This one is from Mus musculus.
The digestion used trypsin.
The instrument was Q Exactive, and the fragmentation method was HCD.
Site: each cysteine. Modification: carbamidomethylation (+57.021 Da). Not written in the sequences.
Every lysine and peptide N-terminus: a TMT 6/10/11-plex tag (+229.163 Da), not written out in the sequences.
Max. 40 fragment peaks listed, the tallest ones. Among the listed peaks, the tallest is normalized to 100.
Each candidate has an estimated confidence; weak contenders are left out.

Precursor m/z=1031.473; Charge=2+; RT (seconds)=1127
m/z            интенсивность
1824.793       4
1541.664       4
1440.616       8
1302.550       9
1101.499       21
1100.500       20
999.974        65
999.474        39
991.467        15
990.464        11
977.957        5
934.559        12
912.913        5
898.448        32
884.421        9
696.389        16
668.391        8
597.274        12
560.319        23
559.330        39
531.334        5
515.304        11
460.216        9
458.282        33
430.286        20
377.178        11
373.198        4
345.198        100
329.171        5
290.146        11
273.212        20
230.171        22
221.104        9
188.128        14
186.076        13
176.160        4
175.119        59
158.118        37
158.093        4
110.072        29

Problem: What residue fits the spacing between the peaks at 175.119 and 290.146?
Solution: The gap amounts to 115.027; the matching residue is aspartate (D) at residue mass 115.027.

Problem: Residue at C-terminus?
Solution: Arginine, symbol R.

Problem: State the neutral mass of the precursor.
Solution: By the relation M = (m/z − 1.00728) × 2, M is 2060.931 Da.

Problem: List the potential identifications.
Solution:
1. DLTHSDSESSLHM(ox)SDR - 99%

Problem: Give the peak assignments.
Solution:
ion	m/z
imm. H	110.072
y1-NH3	158.093
y1	175.119
whole tag	230.171
y2	290.146
b1	345.198
y3	377.178
a2	430.286
b2	458.282
y4-CH4SO	460.216
a3	531.334
b3	559.330
y5-CH4SO	597.274
a4	668.391
b4	696.389
y8-CH4SO	884.421
b6	898.448
prec-CH4SO 2+	999.474
prec-CH4SO 2+ M+1	999.974
y10-CH4SO	1100.500
y10-CH4SO M+1	1101.499
y12-CH4SO	1302.550

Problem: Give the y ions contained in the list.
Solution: y1, y2 and y3.

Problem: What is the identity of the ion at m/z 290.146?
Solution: m/z 290.146 = y2; the last 2 residues (DR), charge 1+.

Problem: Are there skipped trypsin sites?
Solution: None were missed.